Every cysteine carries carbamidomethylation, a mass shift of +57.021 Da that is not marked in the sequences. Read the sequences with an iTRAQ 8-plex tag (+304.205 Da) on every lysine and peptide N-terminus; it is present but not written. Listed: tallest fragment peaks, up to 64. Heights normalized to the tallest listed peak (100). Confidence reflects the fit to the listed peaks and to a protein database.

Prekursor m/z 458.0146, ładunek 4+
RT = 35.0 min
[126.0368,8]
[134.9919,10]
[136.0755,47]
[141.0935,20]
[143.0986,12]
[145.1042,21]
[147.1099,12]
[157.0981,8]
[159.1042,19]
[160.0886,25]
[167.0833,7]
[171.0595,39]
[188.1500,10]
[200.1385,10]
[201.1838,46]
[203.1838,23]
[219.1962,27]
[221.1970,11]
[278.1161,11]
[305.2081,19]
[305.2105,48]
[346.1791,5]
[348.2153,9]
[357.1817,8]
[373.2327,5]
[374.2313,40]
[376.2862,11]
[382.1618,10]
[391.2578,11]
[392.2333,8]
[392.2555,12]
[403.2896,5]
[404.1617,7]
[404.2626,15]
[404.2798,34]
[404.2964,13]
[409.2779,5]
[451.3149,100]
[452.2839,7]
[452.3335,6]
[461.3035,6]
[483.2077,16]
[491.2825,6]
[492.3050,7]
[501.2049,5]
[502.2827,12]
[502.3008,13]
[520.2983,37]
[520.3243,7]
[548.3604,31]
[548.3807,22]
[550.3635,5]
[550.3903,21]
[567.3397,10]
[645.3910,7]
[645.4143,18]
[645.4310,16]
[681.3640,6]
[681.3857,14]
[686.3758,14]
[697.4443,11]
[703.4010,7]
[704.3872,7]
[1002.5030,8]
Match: VYNIEFNPPK
Estimated confidence: 0.99
Also possible: -
PTMs: only the fixed ones
Calculated mass: 1828.0344 Da
Mass error: -2.8 ppm
Matched intensity: 29%
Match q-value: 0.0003
Organism: Mus musculus
Precursor neutral mass: 1828.029 Da
Explained peaks: 136.0755 (immonium Y) | 305.2105 (tag ion) | 376.2862 (a1) | 404.2798 (b1) | 451.3149 (y1) | 548.3807 (y2) | 567.3397 (b2) | 645.4310 (y3) | 681.3857 (b3) | 704.3872 (y9-H2O(2+))

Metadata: Sample organism: Mus musculus. Sample details: material: cultured fibroblast cells; time: 24 h treatment; medium: DMEM with 10% fetal bovine serum; mixed in run: normal NIH-3T3 and Ras-transformed NIH-3T3 cells treated with vehicle (DMSO), geldanamycin, PU-H71 or pochoxime A. Enzyme: trypsin. Acquisition instrument: TripleTOF 5600.